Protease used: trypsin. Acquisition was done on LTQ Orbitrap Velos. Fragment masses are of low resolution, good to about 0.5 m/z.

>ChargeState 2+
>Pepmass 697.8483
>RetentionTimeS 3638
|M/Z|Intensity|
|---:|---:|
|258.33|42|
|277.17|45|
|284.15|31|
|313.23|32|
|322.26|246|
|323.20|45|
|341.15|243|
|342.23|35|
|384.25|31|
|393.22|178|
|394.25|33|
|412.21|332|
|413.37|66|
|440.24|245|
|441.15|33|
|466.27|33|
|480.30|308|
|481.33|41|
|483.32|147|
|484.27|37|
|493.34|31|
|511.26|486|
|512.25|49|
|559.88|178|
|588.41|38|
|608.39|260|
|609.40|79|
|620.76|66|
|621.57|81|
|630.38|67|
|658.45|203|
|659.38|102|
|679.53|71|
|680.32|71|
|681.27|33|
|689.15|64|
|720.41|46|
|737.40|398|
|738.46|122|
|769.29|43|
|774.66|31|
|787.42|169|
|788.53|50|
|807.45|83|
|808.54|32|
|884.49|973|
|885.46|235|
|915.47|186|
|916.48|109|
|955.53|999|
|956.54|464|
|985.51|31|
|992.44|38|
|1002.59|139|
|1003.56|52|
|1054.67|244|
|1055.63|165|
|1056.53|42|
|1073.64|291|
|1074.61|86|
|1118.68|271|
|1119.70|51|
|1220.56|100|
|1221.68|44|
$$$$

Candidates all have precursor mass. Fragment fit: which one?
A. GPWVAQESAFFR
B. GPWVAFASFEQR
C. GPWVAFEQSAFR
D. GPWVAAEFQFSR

Candidate C.

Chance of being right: 0.99
What each peak is: 955.53 = y8 | 884.49 = y7 | 511.26 = b5 | 956.54 = y8 isotope | 737.40 = y6 | 412.21 = a4 | 480.30 = y4 | 1073.64 = b10 | 608.39 = y5 | 322.26 = y2 | 440.24 = b4 | 1054.67 = y9 | 341.15 = b3 | 885.46 = y7 isotope | 658.45 = b6 | 915.47 = b8 | 393.22 = y3 | 787.42 = b7 | 1055.63 = y9 isotope | 483.32 = a5 | 1002.59 = b9 | 738.46 = y6 isotope | 916.48 = b8 isotope | 659.38 = b6 isotope | 1220.56 = b11 | 1074.61 = b10 isotope | 609.40 = y5 isotope | 630.38 = a6 | 1003.56 = b9 isotope | 788.53 = b7 isotope | 512.25 = b5 isotope | 720.41 = y6-NH3 | 1221.68 = b11 isotope | 481.33 = y4 isotope | 394.25 = y3 isotope | 441.15 = b4 isotope | 313.23 = a3 | 493.34 = b5-H2O | 985.51 = b9-NH3